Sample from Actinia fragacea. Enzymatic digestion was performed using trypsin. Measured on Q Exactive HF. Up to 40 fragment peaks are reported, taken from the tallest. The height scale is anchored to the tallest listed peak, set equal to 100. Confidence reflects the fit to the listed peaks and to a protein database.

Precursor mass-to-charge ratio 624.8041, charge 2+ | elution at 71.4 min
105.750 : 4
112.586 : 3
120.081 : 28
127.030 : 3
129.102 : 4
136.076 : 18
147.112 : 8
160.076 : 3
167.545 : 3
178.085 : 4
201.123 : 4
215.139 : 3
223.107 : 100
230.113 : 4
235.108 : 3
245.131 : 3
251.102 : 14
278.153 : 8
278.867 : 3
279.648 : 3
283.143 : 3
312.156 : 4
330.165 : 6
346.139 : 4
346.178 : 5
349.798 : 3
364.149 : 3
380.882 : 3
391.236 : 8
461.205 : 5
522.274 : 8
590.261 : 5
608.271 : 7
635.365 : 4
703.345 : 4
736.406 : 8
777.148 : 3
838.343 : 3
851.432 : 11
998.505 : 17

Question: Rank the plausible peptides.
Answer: SYFDTIMIMK 99%

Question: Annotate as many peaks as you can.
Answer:
147.112,y1
278.153,y2
391.236,y3
522.274,y4
635.365,y5
736.406,y6
851.432,y7
998.505,y8
251.102,b2
129.102,y1-H2O
223.107,a2
215.139,internal TI
245.131,internal IM
312.156,internal DTI-H2O
330.165,internal DTI
346.139,internal FDT-H2O
346.178,internal TIM
364.149,internal FDT
461.205,internal DTIM
120.081,immonium F
136.076,immonium Y

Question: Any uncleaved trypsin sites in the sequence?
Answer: It has none.

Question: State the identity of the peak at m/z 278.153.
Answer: The signal at m/z 278.153 corresponds to y2, namely the last 2 residues (MK), charge 1+.

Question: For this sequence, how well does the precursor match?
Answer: Calc. m/z 624.8038, error +0.5 ppm.

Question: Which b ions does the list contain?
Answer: b2.